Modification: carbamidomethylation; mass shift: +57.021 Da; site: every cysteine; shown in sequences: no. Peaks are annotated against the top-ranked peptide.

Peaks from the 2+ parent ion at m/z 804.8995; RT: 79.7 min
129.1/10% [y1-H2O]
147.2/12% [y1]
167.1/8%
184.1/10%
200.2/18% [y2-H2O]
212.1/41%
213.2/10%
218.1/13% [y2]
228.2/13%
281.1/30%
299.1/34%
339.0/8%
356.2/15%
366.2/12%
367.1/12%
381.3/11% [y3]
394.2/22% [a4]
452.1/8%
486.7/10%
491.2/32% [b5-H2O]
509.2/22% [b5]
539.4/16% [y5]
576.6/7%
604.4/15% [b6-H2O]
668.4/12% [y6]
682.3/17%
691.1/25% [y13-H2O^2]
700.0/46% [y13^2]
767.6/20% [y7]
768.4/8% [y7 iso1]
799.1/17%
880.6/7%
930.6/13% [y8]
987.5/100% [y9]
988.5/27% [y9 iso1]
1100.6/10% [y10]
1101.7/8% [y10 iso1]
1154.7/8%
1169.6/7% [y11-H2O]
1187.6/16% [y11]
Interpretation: (pyro)-QVPNSIGYVESAYAK
Conf.: 99%
Modifications: cyclisation to pyroglutamate on the N-terminus; Cleavages seen: 11 of 14; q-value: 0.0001; Precursor neutral mass: 1607.784 Da; Order not fixed by the main ion series: Q1-V2, P3-N4, S11-A12

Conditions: Organism(s): Methylorubrum extorquens PA1. The sample: strain: PA1; material: bacterial cells; setting: in planta (Arabidopsis thaliana phyllosphere). The peptides result from digestion with trypsin. Fragmentation was carried out by HCD, with Orbitrap Fusion as the instrument. Expect fragment mass errors of up to 0.5 m/z.